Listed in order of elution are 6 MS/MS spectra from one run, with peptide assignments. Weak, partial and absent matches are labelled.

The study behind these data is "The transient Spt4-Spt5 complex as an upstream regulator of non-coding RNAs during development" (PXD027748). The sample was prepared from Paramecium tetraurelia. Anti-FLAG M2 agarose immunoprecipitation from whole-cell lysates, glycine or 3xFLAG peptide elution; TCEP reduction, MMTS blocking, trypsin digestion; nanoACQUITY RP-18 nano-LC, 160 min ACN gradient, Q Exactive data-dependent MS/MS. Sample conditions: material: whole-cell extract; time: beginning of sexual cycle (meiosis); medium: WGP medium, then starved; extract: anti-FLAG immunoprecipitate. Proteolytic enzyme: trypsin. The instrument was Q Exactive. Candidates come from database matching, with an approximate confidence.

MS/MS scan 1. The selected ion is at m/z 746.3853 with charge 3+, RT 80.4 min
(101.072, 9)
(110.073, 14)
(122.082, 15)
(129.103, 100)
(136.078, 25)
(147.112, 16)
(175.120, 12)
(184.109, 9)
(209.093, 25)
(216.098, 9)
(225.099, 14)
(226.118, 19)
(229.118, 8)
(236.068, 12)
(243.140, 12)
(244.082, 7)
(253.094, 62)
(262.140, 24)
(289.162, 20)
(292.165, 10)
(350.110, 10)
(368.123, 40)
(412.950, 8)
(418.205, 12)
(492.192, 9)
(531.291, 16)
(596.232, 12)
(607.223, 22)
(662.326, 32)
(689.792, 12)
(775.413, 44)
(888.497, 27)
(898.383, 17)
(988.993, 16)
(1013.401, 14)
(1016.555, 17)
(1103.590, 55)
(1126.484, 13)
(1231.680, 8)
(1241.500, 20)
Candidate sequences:
- NKQDLDQYKSQLLMIENR with an M+1 precursor (secure)
Annotation: y9 (1103.590) | y6 (775.413) | y5 (662.326) | y7 (888.497) | imm(Y) (136.078) | y2 (289.162) | b2-17 (226.118) | y8 (1016.555) | y16-17^2 (988.993) | y4 (531.291) | y3 (418.205) | y1 (175.120) | imm(Q) (101.072) | y10 (1231.680)

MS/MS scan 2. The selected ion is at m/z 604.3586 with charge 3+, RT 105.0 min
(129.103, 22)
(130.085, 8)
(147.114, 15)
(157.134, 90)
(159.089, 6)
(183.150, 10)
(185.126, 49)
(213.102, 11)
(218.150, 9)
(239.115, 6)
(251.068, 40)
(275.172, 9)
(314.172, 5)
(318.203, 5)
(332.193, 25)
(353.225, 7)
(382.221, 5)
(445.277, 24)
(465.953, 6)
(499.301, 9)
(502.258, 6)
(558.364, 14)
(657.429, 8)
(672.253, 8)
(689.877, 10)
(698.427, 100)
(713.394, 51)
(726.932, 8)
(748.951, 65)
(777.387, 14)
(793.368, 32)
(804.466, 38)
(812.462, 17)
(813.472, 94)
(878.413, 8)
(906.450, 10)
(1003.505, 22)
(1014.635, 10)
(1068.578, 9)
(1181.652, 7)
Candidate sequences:
- ALETPQRPFLVILGGAK with an M+1 precursor (secure)
Annotation: y13^2 (698.427) | y15^2 (813.472) | a2 (157.134) | y14^2 (748.951) | b2 (185.126) | y15-18^2 (804.466) | y4 (332.193) | y5 (445.277) | y1-18 (129.103) | y1 (147.114) | y6 (558.364) | y10 (1014.635) | y3 (275.172) | y2 (218.150) | y7 (657.429) | y1-17 (130.085) | b3 (314.172) | int PQR (382.221)

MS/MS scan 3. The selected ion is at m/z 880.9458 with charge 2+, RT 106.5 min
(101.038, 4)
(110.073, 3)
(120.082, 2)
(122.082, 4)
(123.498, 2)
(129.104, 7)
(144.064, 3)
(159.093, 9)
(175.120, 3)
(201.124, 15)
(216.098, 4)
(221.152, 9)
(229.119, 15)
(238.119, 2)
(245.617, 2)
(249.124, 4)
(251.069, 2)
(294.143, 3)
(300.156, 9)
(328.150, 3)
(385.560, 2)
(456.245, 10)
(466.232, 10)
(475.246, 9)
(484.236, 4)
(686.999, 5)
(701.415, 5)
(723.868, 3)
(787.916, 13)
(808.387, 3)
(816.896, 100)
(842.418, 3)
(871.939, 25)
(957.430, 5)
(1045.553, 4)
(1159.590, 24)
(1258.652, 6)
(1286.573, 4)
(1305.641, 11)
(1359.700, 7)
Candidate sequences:
- DLATTVNSEQLLNWR with an M+1 precursor (probable)
Annotation: p-17^2 (871.939) | y9 (1159.590) | a2 (201.124) | b2 (229.119) | imm(W) (159.093) | y3 (475.246) | b3 (300.156) | y11 (1359.700) | y10 (1258.652) | y5 (701.415) | b5-18 (484.236) | y8 (1045.553) | y1 (175.120)

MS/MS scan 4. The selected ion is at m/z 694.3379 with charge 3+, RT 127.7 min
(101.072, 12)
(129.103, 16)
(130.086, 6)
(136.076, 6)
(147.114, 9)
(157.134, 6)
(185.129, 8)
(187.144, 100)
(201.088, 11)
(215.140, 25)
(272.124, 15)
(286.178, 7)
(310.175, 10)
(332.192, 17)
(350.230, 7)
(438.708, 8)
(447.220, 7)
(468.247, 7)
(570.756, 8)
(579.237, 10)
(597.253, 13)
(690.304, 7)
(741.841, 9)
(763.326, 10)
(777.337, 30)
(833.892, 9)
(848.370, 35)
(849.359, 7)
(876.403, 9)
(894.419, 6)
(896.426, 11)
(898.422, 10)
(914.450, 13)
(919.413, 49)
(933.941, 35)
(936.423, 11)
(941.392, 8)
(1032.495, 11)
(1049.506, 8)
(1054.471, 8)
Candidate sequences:
- TIAEALADELIAASNEDGQK with a sodium ion in place of a proton (+21.982 Da) (unlocalised) (probable)
Annotation: a2 (187.144) | y9 (919.413) | y8 (848.370) | y18^2 (933.941) | y7 (777.337) | b2 (215.140) | y3 (332.192) | y1-18 (129.103) | int AEA (272.124) | imm(Q) (101.072) | y10 (1032.495) | int AE (201.088) | b9 (936.423) | y17^2 (898.422) | y1 (147.114) | y16^2 (833.892) | y14^2 (741.841) | int IA (185.129) | b10 (1049.506) | b3 (286.178) | y4 (447.220) | y6 (690.304) | b5-18 (468.247) | int IA-28 (157.134) | y1-17 (130.086)

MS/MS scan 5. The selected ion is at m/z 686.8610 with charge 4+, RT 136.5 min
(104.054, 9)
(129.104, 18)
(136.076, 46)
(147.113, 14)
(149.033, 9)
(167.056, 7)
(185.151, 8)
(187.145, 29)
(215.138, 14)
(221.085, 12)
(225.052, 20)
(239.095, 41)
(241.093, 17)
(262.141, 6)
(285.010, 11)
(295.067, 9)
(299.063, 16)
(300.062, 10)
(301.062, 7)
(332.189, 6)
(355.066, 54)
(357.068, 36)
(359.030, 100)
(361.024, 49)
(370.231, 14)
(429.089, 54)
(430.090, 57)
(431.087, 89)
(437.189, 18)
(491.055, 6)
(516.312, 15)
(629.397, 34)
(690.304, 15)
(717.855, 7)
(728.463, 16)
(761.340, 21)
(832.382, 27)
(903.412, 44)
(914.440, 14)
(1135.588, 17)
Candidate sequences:
- KKDYEVLYMIDPIDEYVIQQLK with an M+1 precursor (favoured)
- KKDYEVIYMIDPIDEYVIQQLK with an M+1 precursor (outside chance)
I/L variants: identical fragment masses.
Annotation under the best match: imm(Y) (136.076) | y5 (629.397) | b2^2 (129.104) | y9 (1135.588) | y6 (728.463) | y4 (516.312) | y1 (147.113) | imm(M) (104.054)

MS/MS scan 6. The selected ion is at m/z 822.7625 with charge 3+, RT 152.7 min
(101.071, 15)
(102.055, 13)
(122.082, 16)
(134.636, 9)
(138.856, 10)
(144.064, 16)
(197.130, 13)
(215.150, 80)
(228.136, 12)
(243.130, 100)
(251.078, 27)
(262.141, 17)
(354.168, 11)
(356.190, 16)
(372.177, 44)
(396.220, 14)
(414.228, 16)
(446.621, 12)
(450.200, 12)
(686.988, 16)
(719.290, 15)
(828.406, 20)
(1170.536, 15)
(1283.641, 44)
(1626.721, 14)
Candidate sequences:
- LEELNQLTQILDNIHNAMLDK with an M+1 precursor (probable)
Annotation: b2 (243.130) | b3 (372.177) | y11 (1283.641) | y7 (828.406) | y2 (262.141) | y10 (1170.536) | imm(Q) (101.071) | imm(E) (102.055) | int LN (228.136) | b3-18 (354.168)